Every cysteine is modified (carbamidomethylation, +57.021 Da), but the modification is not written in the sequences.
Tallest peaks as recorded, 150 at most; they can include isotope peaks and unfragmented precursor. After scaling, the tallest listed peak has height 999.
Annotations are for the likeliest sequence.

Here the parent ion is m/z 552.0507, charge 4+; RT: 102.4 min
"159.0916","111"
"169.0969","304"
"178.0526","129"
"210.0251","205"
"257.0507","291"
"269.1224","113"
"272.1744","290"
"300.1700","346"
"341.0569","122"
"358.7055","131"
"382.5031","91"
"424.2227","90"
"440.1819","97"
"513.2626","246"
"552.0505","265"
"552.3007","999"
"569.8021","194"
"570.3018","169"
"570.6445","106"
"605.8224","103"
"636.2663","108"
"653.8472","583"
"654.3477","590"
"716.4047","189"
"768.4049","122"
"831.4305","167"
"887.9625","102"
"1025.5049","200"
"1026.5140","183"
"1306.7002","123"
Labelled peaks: 716.4047 y7, 358.7055 y7(2+), 831.4305 y8, 1025.5049 y10, 513.2626 y10(2+), 569.8021 y11(2+), 653.8472 y13(2+), 300.1700 b2, 887.9625 y19-18(2+), 768.4049 b8-18, 272.1744 a2, 552.0505 prec(4+), 169.0969 PA internal, 159.0916 imm. W, 570.3018 y11(2+) M+1, 654.3477 y13(2+) M+1, 1026.5140 y10 M+1
What it could be:
1. IWLGGTASIPALGHDARPSTGK (0.90)
Formula: C98H157N29O29; Intensity explained: 62%; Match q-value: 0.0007; Precursor neutral mass: 2204.174 Da; Specificity: one end was not made by the enzyme

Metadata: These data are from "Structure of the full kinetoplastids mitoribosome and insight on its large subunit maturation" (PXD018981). The study's record names Leishmania tarentolae and Trypanosoma cruzi cruzi. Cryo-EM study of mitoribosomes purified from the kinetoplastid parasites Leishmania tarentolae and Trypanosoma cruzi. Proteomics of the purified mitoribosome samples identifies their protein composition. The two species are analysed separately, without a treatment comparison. The peptides come from proteins digested with trypsin. Instrument for these spectra: Q Exactive.